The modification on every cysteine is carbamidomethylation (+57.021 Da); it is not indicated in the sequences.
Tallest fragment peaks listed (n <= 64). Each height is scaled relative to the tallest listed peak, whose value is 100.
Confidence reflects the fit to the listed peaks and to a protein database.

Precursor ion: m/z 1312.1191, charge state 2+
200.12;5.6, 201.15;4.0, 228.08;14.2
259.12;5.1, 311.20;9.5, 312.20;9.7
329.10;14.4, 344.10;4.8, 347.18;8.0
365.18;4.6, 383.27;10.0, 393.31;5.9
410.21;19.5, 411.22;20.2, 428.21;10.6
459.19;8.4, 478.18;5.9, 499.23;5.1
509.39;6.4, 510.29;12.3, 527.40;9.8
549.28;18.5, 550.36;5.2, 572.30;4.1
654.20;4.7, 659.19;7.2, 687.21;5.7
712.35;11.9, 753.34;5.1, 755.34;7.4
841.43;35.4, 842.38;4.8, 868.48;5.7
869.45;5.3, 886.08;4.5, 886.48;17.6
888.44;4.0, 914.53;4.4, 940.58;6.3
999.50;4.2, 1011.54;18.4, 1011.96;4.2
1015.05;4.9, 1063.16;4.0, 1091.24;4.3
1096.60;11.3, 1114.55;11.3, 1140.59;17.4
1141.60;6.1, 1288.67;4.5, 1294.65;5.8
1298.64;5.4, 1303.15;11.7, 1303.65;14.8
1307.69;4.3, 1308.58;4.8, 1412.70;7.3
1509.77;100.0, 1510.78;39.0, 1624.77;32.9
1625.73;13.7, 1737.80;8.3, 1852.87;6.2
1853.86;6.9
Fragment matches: y3 = 347.18, y4 = 478.18, y5 = 549.28, y6 = 712.35, y7 = 841.43, y8 = 940.58, y9 = 1011.54, y10 = 1140.59, y12 = 1298.64, y14 = 1509.77, y14(2+) = 755.34, y15 = 1624.77, y16 = 1737.80, y17 = 1852.87, b2 = 228.08, b3 = 329.10, b4 = 428.21, b5 = 527.40, b8 = 886.48, b9 = 999.50, b10 = 1114.55, y2-NH3 = 259.12, b3-H2O = 311.20, b3-NH3 = 312.20, b4-H2O = 410.21, b4-NH3 = 411.22, b5-H2O = 509.39, b5-NH3 = 510.29, b7-H2O = 753.34, b8-H2O = 868.48, b10-H2O = 1096.60, b12-H2O = 1307.69, b12-NH3 = 1308.58, a2 = 200.12, a5 = 499.23, parent-H2O(2+) = 1303.15, y5 iso1 = 550.36, y7 iso1 = 842.38, y10 iso1 = 1141.60, y14 iso1 = 1510.78, y15 iso1 = 1625.73, y17 iso1 = 1853.86
Rank 1: QVTVVDEDIDPNSAEAVEYAMATR
Chance of being right: 0.99
Next best: none
PTMs: none | Molecular formula: C110H175N29O43S | Calculated monoisotopic mass: 2622.2119 Da | Explained intensity: 82% | Cleavages seen: 17 of 23 | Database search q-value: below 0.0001 | From protein: Anhydromevalonate phosphate decarboxylase (Nmar_1597, A9A615) | Protein positions: 355-378

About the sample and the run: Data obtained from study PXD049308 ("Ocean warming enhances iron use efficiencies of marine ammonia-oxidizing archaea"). The sample is from Nitrosopumilus maritimus SCM1. The sample: strain: SCM1; material: whole cells; medium: trace metal clean medium with 1 mM ammonia. Protease used: trypsin. Data acquired on Orbitrap Fusion. Expect fragment mass errors of up to 0.5 m/z.